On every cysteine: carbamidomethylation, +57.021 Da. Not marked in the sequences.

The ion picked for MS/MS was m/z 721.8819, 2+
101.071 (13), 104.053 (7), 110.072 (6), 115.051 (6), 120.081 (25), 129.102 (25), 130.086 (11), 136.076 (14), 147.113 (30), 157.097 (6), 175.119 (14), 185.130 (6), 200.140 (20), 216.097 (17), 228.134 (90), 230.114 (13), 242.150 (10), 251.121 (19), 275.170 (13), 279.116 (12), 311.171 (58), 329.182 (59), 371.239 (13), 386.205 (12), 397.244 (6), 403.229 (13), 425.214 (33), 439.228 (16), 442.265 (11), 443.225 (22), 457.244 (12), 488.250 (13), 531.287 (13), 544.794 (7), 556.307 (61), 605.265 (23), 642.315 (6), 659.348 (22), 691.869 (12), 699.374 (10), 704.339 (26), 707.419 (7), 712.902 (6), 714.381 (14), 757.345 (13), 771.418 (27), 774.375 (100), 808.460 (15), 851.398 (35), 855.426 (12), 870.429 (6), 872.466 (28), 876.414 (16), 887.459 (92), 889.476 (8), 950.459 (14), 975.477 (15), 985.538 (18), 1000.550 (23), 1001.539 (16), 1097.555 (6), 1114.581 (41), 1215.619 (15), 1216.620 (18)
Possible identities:
- [Carbamyl]-ALTNLIDQQQQK (0.99)
Modified residues: carbamylation on the N-terminus | Chemical formula: C60H103N19O22 | Theoretical neutral mass: 1441.7525 Da | Precursor error: -2.3 ppm | Intensity explained: 63% | Bond coverage: 11 of 11 | From protein: Class E basic helix-loop-helix protein 40 (BHLHE40, O14503) | Position in protein: 106-117 | Precursor neutral mass: 1441.749 Da | Order taken from the database: none
Fragment assignments:
101.071 13 imm Q
104.053 7 ?
110.072 6 ?
115.051 6 b1
120.081 25 ?
129.102 25 y1-18
130.086 11 y1-17
136.076 14 ?
147.113 30 y1
157.097 6 ?
175.119 14 ?
185.130 6 ?
200.140 20 a2
216.097 17 int TN
228.134 90 b2
230.114 13 ?
242.150 10 ?
251.121 19 ?
275.170 13 y2
279.116 12 ?
311.171 58 b3-18
329.182 59 b3
371.239 13 ?
386.205 12 y3-17
397.244 6 ?
403.229 13 y3
425.214 33 b4-18
439.228 16 ?
442.265 11 int LTNL
443.225 22 b4
457.244 12 ?
488.250 13 ?
531.287 13 y4
544.794 7 ?
556.307 61 b5
605.265 23 ?
642.315 6 y5-17
659.348 22 y5
691.869 12 ?
699.374 10 ?
704.339 26 ?
707.419 7 ?
712.902 6 ?
714.381 14 ?
757.345 13 y6-17
771.418 27 ?
774.375 100 y6
808.460 15 ?
851.398 35 ?
855.426 12 ?
870.429 6 y7-17
872.466 28 ?
876.414 16 ?
887.459 92 y7
889.476 8 ?
950.459 14 ?
975.477 15 ?
985.538 18 ?
1000.550 23 y8
1001.539 16 ?
1097.555 6 y9-17
1114.581 41 y9
1215.619 15 y10
1216.620 18 y10+i

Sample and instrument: Sample source (organism): Homo sapiens. The sample: strain: U2OS; treatment: hydroxyurea; time: 2 h; extract: His10-SUMO-2 conjugate purification (denaturing). The enzyme used for digestion was trypsin. Precursor fragmentation: HCD.